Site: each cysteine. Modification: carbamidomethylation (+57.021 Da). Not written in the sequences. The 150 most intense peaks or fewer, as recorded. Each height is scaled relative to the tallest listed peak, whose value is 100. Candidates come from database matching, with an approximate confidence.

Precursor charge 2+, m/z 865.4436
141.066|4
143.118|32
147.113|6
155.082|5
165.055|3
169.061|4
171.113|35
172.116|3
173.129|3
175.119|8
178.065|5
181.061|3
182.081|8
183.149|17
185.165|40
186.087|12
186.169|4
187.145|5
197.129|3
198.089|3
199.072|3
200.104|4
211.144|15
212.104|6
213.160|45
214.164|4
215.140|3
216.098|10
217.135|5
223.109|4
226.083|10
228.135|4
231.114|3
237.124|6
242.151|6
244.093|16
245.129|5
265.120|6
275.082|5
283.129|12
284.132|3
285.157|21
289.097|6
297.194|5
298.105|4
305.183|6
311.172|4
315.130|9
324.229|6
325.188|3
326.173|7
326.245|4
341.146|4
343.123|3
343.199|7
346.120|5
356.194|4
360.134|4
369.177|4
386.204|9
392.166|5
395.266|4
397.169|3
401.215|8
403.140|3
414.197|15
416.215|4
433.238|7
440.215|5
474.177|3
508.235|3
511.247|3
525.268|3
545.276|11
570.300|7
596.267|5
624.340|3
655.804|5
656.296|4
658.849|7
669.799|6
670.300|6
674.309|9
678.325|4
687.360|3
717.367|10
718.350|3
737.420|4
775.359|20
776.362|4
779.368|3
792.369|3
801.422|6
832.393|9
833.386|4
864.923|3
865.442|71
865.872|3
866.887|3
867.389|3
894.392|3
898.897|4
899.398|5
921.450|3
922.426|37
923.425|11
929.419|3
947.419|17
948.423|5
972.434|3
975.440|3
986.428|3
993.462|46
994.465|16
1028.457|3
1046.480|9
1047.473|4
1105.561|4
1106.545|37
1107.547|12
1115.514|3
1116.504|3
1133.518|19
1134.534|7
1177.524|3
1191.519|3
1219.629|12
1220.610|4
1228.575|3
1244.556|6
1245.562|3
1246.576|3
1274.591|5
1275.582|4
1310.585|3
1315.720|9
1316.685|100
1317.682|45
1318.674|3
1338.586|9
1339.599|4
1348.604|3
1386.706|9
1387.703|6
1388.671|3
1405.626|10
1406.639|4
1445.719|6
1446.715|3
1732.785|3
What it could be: {"VANEPILAFTQ[+0.9840]GSPER": "99%"}
Chemical formula: C76H120N20O26
Mass error: +2.5 ppm
Intensity explained: 53%
Backbone bonds with an ion: 11 of 15
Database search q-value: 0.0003
Measured neutral mass: 1728.873 Da
Annotated peaks: 175.119 [y1], 401.215 [y3], 674.309 [y6], 775.359 [y7], 922.426 [y8], 993.462 [y9], 1106.545 [y10], 1219.629 [y11], 1316.685 [y12], 658.849 [y12^2], 1445.719 [y13], 171.113 [b2], 285.157 [b3], 414.197 [b4], 511.247 [b5], 624.340 [b6], 737.420 [b7], 656.296 [y6-H2O], 397.169 [b4-NH3], 143.118 [a2], 386.204 [a4], 865.442 [p^2], 183.149 [int. PI-CO], 186.087 [int. AN], 211.144 [int. PI], 216.098 [int. NE-CO], 226.083 [int. NE-H2O], 244.093 [int. NE], 315.130 [int. ANE], 324.229 [int. PIL], 341.146 [int. NEP], 395.266 [int. PILA], 172.116 [b2 13C], 776.362 [y7 13C], 923.425 [y8 13C], 994.465 [y9 13C], 1107.547 [y10 13C], 1317.682 [y12 13C], 1446.715 [y13 13C]

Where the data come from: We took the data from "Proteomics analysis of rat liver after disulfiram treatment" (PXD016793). Sample species: Rattus norvegicus. Experimental condition: strain: Sprague-Dawley; material: liver; treatment: none (standard diet alone); dose: 0 mg/kg body weight; medium: standard diet; time: 12 weeks. Digestion: trypsin. The measurements used Q Exactive as the mass spectrometer and HCD for fragmentation.